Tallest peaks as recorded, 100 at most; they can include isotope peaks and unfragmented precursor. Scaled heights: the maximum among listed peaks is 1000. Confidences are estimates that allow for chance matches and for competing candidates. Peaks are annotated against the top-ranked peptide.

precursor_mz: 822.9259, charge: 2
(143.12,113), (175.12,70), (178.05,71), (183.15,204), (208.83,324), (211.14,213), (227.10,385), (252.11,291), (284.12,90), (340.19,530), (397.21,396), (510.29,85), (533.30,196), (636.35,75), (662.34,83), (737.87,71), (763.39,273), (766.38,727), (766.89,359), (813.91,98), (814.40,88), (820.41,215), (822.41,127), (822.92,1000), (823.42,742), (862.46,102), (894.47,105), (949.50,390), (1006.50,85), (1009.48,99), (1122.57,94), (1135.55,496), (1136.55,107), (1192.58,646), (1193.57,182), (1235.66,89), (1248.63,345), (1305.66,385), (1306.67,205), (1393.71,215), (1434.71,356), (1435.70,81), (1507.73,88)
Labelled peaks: 175.12: y1 | 894.47: y8 | 1009.48: y9 | 1122.57: y10 | 1235.66: y11 | 1393.71: y13 | 252.11: b2 | 636.35: b6 | 813.91: prec-18^2 | 814.40: prec-17^2 | 822.92: prec^2 | 823.42: prec^2 13C
Possible sequences: {"HNSALLDEGTLYVGR": "probable"}
Share of listed intensity explained: 27%
Observed mass: 1643.837 Da
Stretches of unproven order: H1-N2, S3-A4, E8-G14

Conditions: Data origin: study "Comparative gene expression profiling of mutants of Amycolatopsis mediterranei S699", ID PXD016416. Organism of origin: Amycolatopsis mediterranei S699. The sample: material: cells. Enzymatic digestion was performed using trypsin. Measured on Q Exactive.